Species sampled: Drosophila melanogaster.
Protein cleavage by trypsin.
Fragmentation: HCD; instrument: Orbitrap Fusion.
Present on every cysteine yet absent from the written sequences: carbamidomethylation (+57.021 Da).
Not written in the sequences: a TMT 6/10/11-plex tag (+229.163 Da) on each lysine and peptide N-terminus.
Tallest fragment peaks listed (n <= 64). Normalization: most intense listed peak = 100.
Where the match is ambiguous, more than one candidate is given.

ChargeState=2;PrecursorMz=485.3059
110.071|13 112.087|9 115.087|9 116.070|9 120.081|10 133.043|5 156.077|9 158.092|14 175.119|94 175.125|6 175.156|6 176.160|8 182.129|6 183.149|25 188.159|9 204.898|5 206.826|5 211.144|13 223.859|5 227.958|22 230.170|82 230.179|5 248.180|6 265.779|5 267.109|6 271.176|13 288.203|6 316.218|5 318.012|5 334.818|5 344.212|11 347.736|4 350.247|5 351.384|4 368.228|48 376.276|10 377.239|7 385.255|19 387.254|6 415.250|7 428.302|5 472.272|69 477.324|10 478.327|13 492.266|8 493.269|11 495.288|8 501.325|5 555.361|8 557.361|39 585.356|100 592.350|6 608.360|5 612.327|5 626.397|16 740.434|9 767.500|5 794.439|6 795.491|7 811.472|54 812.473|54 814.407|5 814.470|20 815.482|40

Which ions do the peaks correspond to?
y1 +R at 175.119; y2 +I at 288.203; y3 +P at 385.255; y5 +GL at 555.361; y6 +A at 626.397; b1 +N at 344.212; b2 +A at 415.250; b3 +G at 472.272; b4 +L at 585.356; b6 +PI at 795.491; y1-NH3 at 158.092; y2-NH3 at 271.176; y3-NH3 at 368.228; a1 at 316.218; a2 at 387.254; a4 at 557.361; a6 at 767.500; int(LP-CO) at 183.149; int(LP) at 211.144; R-NH3 immonium at 112.087; cleaved tag at 230.170

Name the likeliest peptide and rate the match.
NAGLPIR
Chance of being right: 99%

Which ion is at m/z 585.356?
At m/z 585.356: b4, corresponding to the first 4 residues (NAGL), charge 1+.

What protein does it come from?
Leucine-rich PPR motif-containing protein, mitochondrial (bsf, Q9VJ86), residues 412 to 418.